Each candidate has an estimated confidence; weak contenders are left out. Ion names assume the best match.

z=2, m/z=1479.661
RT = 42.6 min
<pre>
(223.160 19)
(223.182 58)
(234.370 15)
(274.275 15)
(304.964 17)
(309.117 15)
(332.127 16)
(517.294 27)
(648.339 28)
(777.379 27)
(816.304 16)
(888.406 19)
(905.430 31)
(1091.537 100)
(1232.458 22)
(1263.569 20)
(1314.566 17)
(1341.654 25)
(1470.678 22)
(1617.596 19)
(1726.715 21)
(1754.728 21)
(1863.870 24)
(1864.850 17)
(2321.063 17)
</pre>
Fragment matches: 517.294 = y4, 648.339 = y5, 777.379 = y6, 905.430 = y7, 1091.537 = y9, 1863.870 = y15, 1263.569 = y22++, 332.127 = b3, 1754.728 = b16, 888.406 = y7-NH3, 2321.063 = y20-NH3, 1470.678 = precursor-H2O++
Rank 1: AMETSTQSSGDHQEQHISVQEMQELK
Posterior probability: 90%
Modifications: none; Calculated monoisotopic mass: 2957.3131 Da; Share of listed intensity explained: 56%; Bond coverage: 9 of 25; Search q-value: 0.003; Order not shown by the fragments: A1-E3, S5-D11, H12-H16, S18-V19, Q23-K26

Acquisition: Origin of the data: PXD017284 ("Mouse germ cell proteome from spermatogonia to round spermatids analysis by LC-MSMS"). Biological source: Mus musculus. Conditions of this sample: material: male germ cells; fraction: fraction 1. The proteins were cleaved with trypsin. These are HCD spectra acquired on Q Exactive HF.